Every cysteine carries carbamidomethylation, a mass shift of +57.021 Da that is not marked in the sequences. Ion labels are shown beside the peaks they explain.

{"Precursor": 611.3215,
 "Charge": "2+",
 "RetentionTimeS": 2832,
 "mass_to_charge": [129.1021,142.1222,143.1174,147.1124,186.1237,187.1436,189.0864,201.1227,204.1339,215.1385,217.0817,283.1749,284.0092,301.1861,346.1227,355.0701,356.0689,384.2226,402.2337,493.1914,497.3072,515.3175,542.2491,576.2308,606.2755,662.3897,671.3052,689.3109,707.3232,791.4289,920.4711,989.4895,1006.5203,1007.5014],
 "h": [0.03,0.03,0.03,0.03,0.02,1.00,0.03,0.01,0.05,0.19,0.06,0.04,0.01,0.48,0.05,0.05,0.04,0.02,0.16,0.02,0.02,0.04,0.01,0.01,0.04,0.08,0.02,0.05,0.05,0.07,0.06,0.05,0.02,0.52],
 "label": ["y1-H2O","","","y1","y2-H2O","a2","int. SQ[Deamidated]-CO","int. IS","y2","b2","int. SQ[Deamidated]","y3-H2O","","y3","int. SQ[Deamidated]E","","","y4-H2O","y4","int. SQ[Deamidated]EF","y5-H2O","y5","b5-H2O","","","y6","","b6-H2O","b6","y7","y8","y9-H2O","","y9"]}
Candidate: TISQ[Deamidated]EFLTPGK
Est. probability: 99%
Mods: deamidation on Q4
Explained intensity: 92%
Backbone bonds with an ion: 9 of 10
Protein: Nexilin (NEXN, Q0ZGT2)
Residues: 363-373
Observed mass: 1220.628 Da

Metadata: Organism(s): Homo sapiens. Digest: trypsin. Fragmentation used: HCD.